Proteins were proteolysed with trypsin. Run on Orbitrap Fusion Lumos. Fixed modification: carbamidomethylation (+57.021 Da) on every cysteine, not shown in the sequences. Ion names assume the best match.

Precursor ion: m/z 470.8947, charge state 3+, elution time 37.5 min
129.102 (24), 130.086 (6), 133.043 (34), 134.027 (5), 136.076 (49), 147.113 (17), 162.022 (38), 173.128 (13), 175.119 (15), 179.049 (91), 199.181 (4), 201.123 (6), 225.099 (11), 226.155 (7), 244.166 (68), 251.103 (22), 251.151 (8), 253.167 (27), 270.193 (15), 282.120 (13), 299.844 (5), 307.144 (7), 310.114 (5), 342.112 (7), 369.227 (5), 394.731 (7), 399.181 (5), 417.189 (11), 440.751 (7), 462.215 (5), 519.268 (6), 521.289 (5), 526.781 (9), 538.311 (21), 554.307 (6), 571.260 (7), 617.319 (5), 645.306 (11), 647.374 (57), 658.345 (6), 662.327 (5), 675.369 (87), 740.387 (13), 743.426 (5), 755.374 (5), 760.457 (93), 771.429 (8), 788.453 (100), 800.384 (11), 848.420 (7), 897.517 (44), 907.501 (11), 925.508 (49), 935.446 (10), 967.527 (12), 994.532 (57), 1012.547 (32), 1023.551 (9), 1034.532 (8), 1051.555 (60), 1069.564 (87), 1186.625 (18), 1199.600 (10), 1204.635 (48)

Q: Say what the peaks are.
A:
179.049	y1 +C
342.112	y2 +Y
270.193	b2 +LR
538.311	b5 +PGN
675.369	b6 +H
788.453	b7 +L
394.731	b7²⁺
925.508	b8 +H
1012.547	b9 +S
1069.564	b10 +G
253.167	b2-NH3
175.119	b3-H2O²⁺
521.289	b5-NH3
658.345	b6-NH3
771.429	b7-NH3
907.501	b8-H2O
994.532	b9-H2O
1051.555	b10-H2O
647.374	a6
760.457	a7
897.517	a8
225.099	int. HS
251.151	int. HL
282.120	int. HSG
519.268	int. PGNHL
133.043	imm. C(cam)
136.076	imm. Y

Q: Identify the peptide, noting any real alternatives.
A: LRPGNHLHSGYC
Chance of being right: 99%

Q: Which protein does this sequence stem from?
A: Uncharacterized protein (g.29678, A0A1B6ENC0, Cuerna arida), residues 544 to 555.